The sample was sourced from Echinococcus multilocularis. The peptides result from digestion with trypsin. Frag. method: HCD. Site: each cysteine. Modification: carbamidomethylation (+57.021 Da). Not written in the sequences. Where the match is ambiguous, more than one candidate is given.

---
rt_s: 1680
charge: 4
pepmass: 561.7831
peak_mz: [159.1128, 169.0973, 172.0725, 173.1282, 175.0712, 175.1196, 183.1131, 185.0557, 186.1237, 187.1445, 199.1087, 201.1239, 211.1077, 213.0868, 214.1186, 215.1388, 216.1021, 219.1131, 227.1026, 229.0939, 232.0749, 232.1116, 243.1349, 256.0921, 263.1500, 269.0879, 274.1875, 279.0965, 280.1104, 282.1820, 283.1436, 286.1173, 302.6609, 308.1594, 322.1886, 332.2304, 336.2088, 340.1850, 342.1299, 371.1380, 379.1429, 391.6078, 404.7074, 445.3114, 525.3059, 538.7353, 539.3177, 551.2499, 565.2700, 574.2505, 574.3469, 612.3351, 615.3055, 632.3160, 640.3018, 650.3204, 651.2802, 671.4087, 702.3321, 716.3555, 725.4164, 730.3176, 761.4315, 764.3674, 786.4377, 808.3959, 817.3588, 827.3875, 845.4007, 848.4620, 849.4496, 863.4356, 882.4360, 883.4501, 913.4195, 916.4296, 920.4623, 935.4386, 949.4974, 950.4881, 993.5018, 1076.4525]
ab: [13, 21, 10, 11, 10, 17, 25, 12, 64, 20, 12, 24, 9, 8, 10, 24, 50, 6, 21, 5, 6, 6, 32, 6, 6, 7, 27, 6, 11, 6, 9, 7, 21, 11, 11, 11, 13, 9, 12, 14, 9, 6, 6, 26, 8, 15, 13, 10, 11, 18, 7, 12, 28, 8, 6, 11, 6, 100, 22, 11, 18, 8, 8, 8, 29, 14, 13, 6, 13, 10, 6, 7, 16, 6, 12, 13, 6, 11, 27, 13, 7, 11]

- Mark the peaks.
  332.2304: y3
445.3114: y4
574.3469: y5
671.4087: y6
336.2088: y6(2+)
786.4377: y7
949.4974: y8
214.1186: b2
651.2802: b6
764.3674: b7
863.4356: b8
920.4623: b9
186.1237: a2
340.1850: internal PEL
342.1299: internal DPE
525.3059: internal PELGK

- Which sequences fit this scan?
  1. NVENHGLVGNNFYDPELGKK [99%]